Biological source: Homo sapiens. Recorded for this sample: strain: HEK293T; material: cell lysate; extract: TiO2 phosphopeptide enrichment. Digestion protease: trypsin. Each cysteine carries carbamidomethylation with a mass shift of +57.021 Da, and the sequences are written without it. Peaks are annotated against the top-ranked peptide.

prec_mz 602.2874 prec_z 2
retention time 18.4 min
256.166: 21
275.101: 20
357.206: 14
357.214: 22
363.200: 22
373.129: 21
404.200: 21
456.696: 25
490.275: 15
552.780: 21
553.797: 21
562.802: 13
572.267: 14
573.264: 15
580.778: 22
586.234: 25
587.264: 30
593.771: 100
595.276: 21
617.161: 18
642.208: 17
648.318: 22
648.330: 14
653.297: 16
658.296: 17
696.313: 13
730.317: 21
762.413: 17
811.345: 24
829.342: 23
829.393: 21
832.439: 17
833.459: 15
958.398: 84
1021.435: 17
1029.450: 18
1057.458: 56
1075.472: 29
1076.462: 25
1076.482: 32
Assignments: 648.32 -> y_6 | 832.44 -> y_8 | 1075.47 -> y_9 | 829.34 -> b_7 | 958.40 -> b_8 | 1057.46 -> b_9 | 357.21 -> y_3-H2O | 696.31 -> b_6-H2O | 811.35 -> b_7-H2O | 593.77 -> precursor-NH3++ | 1076.48 -> y_9 isotope
Ranking: {"KY(+79.97)ALTGDEVK": "99%"}
Modified residues: phosphorylation on Y2
Elemental formula: C50H83N12O20P
Calculated monoisotopic mass: 1202.5584 Da
Precursor error: +1.5 ppm
Explained intensity: 43%
Backbone bonds with an ion: 6 of 9